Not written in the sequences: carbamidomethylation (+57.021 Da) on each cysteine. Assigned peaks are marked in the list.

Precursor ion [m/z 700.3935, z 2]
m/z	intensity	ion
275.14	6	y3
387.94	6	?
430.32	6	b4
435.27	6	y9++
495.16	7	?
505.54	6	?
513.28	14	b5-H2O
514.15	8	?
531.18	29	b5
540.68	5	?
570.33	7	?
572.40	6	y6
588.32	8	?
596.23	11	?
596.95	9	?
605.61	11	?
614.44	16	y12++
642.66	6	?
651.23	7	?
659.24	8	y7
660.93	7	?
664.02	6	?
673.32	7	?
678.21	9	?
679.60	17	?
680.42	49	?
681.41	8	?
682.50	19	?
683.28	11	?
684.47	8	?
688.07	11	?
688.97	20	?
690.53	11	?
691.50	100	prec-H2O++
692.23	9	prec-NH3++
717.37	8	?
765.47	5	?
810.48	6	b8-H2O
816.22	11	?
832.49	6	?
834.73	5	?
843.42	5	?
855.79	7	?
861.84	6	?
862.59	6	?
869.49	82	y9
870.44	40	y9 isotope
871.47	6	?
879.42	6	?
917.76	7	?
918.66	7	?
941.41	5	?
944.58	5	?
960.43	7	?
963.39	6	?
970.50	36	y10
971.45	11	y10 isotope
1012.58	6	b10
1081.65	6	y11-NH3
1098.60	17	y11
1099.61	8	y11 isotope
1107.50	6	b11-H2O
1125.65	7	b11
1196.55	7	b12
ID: TAEQTPLSALLAGK
Reliability: 99%
Not ruled out: nothing close
Mods: none
Chemical formula: C61H106N16O21
Precursor mass error: +0.4 ppm
Intensity explained: 53%
Backbone bonds with an ion: 9 of 13
Measured neutral mass: 1398.772 Da
Order taken from the database: T1-A2, P6-L7, A9-L10, G13-K14

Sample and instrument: This sample is of Ceratopteris richardii origin. Conditions of this sample: run type: fraction series; material: frond extract; extract: native extract, size exclusion chromatography. Digest: trypsin. Data acquired on Orbitrap Fusion. Fragment tolerance: 0.5 m/z.